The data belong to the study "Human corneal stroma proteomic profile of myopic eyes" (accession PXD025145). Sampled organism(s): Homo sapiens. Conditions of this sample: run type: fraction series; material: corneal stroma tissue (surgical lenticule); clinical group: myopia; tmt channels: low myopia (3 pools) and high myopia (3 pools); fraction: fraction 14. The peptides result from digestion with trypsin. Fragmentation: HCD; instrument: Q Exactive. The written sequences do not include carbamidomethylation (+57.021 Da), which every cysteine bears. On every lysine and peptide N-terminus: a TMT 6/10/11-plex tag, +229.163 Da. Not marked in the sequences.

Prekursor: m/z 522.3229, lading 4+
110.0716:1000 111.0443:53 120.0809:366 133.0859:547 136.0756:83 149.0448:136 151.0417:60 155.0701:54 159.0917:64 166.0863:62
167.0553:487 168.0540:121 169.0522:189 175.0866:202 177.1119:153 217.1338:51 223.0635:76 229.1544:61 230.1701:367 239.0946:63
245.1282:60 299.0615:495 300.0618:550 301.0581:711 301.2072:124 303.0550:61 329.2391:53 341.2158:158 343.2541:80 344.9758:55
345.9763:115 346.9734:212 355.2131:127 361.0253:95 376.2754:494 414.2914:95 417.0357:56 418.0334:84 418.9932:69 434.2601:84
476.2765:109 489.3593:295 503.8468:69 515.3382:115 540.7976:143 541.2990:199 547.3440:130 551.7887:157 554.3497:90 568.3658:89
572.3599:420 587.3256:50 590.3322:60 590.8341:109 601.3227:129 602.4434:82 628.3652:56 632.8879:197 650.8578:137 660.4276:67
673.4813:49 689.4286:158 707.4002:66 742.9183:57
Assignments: none
Leading candidate: none found
Measured neutral mass: 2085.262 Da